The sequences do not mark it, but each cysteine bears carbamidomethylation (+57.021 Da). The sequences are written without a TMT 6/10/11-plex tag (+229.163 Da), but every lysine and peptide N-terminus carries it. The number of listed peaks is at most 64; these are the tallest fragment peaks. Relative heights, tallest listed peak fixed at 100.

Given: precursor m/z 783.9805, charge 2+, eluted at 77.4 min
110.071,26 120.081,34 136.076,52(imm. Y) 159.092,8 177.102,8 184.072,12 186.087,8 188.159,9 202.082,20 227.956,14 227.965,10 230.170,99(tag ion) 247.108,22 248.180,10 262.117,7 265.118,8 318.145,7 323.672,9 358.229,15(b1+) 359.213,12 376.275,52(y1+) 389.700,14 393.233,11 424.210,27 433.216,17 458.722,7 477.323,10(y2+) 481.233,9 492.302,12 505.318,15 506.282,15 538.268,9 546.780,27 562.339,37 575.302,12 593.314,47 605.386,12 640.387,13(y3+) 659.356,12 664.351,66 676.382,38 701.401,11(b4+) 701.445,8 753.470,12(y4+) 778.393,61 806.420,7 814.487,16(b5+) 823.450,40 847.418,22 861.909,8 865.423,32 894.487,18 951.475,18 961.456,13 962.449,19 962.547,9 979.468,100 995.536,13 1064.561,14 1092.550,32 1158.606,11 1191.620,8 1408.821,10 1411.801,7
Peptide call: QLTELLYTK, probability 90%
Mods: only the fixed ones; Calculated monoisotopic mass: 1565.9434 Da; Precursor mass error: +1.9 ppm; Bond coverage: 6 of 8; Protein: Endoribonuclease Arlr (Arlr, Q9VZ49); Protein positions: 335-343; Protein's organism: Drosophila melanogaster

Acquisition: organism=Drosophila melanogaster. Protease used: trypsin. Instrument: Orbitrap Fusion, HCD.